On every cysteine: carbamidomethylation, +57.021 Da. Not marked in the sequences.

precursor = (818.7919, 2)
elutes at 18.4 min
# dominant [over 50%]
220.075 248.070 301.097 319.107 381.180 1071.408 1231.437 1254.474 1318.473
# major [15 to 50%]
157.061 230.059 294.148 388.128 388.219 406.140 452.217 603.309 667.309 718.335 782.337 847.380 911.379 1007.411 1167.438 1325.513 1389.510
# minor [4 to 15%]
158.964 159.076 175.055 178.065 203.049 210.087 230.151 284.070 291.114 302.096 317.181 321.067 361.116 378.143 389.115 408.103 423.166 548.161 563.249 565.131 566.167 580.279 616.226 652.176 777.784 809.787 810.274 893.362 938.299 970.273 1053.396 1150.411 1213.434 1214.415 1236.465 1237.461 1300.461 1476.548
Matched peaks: 159.08 is int SA, 220.08 is a2, 230.06 is b2-H2O, 230.15 is y2-CH4SO, 248.07 is b2, 291.11 is a3, 294.15 is y2, 301.10 is b3-H2O, 317.18 is y3-CH4SO, 319.11 is b3, 321.07 is int CC, 378.14 is a4, 381.18 is y3, 388.13 is b4-H2O, 388.22 is y4-CH4SO, 406.14 is b4, 408.10 is int SCC, 452.22 is y4, 548.16 is b5-H2O, 563.25 is y5-NH3, 566.17 is b5, 580.28 is y5, 603.31 is y6-CH4SO, 616.23 is y10++, 667.31 is y6, 718.34 is y7-CH4SO, 782.34 is y7, 809.79 is precursor-H2O++, 810.27 is precursor-NH3++, 847.38 is y8-CH4SO, 893.36 is y8-H2O, 911.38 is y8, 970.27 is b8, 1007.41 is y9-CH4SO, 1053.40 is y9-H2O, 1071.41 is y9, 1167.44 is y10-CH4SO, 1213.43 is y10-H2O, 1214.42 is y10-NH3, 1231.44 is y10, 1254.47 is y11-CH4SO, 1300.46 is y11-H2O, 1318.47 is y11, 1325.51 is y12-CH4SO, 1389.51 is y12, 1476.55 is y13
Putative IDs:
#1 CSASCCEDSQASM[Oxidation]K, 0.99
Elemental formula: C58H97N19O28S4; Calculated mass: 1635.5633 Da; Cleavages seen: 12 of 13; From protein: Protein FAM136A (FAM136A, Q96C01); Position in protein: 35-48; Taxon: Homo sapiens

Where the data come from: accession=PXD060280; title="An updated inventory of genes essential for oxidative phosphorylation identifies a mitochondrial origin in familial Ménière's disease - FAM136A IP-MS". The sample originates from Homo sapiens. Digestion protease: trypsin. The mass spectrometer used was Orbitrap Exploris 480, with HCD as the fragmentation method.